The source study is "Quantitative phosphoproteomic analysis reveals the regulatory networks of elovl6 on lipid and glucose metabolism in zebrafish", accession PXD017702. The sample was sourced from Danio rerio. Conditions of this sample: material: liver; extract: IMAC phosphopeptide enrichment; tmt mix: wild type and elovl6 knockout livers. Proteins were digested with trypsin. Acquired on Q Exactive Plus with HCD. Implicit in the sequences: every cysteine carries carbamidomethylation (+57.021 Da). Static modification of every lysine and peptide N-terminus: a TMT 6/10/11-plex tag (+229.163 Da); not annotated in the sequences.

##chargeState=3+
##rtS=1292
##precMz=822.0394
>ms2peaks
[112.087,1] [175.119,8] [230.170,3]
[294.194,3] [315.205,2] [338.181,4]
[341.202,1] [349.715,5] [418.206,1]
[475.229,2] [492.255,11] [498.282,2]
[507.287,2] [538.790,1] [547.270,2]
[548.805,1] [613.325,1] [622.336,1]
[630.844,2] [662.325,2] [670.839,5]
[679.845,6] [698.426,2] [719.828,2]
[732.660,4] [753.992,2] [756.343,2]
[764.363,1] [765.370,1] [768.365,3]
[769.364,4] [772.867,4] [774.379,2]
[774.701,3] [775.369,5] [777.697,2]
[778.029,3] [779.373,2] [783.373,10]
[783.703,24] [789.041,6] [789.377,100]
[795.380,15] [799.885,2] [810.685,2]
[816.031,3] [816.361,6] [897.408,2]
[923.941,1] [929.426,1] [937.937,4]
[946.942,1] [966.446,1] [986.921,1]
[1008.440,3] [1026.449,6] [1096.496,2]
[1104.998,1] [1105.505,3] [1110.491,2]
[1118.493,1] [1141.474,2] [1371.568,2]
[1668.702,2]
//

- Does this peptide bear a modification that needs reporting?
  Yes, it carries phosphorylation on S4.

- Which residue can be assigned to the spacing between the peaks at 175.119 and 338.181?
  The match is tyrosine (Y): gap 163.062, residue mass 163.063.

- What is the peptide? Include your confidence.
  SRRS(+79.97)PAETEDEEFEGPYR
Reliability: fairly high

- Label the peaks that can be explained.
  precursor-H3PO4(3+) at 789.377, y4 at 492.255, y1 at 175.119, y8 at 1026.449, precursor-NH3(3+) at 816.361, b4-H3PO4(2+) at 349.715, b10-H3PO4(2+) at 670.839, b14-H3PO4(2+) at 937.937, y2 at 338.181, precursor-H2O(3+) at 816.031, whole tag at 230.170, y6 at 768.365, y8-H2O at 1008.440, b10(2+) at 719.828, b4-NH3 at 779.373, y11 at 1371.568, b3(2+) at 315.205, y9 at 1141.474, y14 at 1668.702, y4-NH3 at 475.229, b7(2+) at 547.270, b12-H3PO4(2+) at 799.885, b17-H3PO4(2+) at 1096.496, b7-H3PO4(2+) at 498.282, y7 at 897.408, b4-H3PO4 at 698.426, immonium R-NH3 at 112.087, y3-NH3 at 418.206, b15-H3PO4(2+) at 966.446, b9-H3PO4(2+) at 613.325, b8-H3PO4(2+) at 548.805, b14(2+) at 986.921

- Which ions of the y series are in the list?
  y1, y2, y4, y6, y7, y8, y9, y11 and y14.

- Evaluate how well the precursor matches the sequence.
  The calculated value is m/z 822.0375, and the resulting error is +2.3 ppm.

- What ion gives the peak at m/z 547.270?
  At m/z 547.270 the ion is b7(2+), which denotes the first 7 residues (SRRSPAE), charge 2+.

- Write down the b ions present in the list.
  b3, b7, b10 and b14.